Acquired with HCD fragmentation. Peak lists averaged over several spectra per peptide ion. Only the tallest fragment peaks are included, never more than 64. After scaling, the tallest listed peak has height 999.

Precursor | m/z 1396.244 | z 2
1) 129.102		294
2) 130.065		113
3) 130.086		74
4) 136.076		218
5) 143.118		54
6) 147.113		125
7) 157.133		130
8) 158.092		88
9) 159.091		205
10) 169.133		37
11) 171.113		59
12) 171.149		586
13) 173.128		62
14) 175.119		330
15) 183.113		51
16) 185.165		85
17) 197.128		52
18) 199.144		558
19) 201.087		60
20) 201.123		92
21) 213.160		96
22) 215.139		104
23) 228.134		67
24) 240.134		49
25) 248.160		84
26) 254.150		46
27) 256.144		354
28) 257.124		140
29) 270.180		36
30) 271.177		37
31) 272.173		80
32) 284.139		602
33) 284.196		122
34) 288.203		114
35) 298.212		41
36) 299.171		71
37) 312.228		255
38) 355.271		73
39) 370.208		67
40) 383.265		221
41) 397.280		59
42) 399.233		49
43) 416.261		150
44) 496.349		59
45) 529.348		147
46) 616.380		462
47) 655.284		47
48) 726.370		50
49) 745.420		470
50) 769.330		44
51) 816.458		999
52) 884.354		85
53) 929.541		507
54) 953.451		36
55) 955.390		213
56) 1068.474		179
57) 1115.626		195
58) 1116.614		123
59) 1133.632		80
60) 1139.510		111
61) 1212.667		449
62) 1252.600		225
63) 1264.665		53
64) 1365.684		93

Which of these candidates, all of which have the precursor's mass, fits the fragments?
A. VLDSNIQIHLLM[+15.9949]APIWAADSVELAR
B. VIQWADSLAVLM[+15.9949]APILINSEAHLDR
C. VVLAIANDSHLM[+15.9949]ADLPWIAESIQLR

C fits best.

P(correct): 99%
Peak labels:
m/z 158.092: y1-17
m/z 159.091: imm. W
m/z 171.149: a2
m/z 173.128: int. SI-28
m/z 175.119: y1
m/z 183.113: int. SI-18
m/z 185.165: int. VL-28
m/z 199.144: b2
m/z 201.087: int. AE
m/z 201.123: int. SI
m/z 213.160: int. VL
m/z 256.144: int. PW-28
m/z 271.177: y2-17
m/z 284.139: int. PW
m/z 284.196: int. VLA
m/z 288.203: y2
m/z 298.212: int. LAI
m/z 299.171: int. IAN
m/z 312.228: b3
m/z 355.271: a4
m/z 370.208: int. AIAN
m/z 383.265: b4
m/z 397.280: int. VLAI
m/z 399.233: y3-17
m/z 416.261: y3
m/z 496.349: b5
m/z 529.348: y4
m/z 616.380: y5
m/z 745.420: y6
m/z 816.458: y7
m/z 929.541: y8
m/z 1115.626: y9
m/z 1116.614: b11-17
m/z 1133.632: b11
m/z 1212.667: y10